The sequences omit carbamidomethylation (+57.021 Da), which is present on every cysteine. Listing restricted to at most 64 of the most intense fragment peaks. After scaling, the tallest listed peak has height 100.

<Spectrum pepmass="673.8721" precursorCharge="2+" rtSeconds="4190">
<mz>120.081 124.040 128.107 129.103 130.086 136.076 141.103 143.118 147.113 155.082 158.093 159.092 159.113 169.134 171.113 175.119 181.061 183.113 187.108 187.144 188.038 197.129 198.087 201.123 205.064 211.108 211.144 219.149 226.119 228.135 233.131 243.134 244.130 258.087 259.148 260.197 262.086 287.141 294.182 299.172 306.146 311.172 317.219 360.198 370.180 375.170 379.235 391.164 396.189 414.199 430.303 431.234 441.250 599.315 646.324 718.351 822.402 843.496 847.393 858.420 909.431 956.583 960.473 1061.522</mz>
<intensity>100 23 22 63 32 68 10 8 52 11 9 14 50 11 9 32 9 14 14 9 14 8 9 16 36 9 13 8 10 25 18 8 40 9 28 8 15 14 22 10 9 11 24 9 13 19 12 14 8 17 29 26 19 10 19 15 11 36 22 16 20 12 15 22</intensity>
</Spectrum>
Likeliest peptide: SVGM[Oxidation]IGLGADIGIK
Reliability: very strong
Mods: oxidation on M4 | Chemical formula: C58H103N15O19S | Backbone bonds with an ion: 8 of 13 | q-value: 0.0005 | Protein: Outer membrane protein beta-barrel domain-containing protein (TDE_2674, Q73JA1) | Location: 182-195 | Species: Treponema denticola | Precursor neutral mass: 1345.730 Da | Residues whose order the peaks leave open: S1-V2, G6-D10
Labelled peaks:
* 129.103 = y1-H2O
* 147.113 = y1
* 159.113 = a2
* 244.130 = b3
* 843.496 = y9
* 130.086 = y1-NH3
* 430.303 = y4
* 431.234 = internal M[Oxidation]IGL
* 228.135 = internal GLG
* 317.219 = y3
* 375.170 = internal GM[Oxidation]IG
* 187.108 = b2
* 391.164 = b4
* 956.583 = y10
* 226.119 = b3-H2O
* 299.172 = internal GLGA
* 260.197 = y2

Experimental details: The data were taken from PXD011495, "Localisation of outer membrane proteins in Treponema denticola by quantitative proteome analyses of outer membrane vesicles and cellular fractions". The sample derives from Treponema denticola ATCC 35405. Sample conditions: strain: ATCC 35405. Proteins were proteolysed with trypsin. Run on Q Exactive, fragmented with HCD.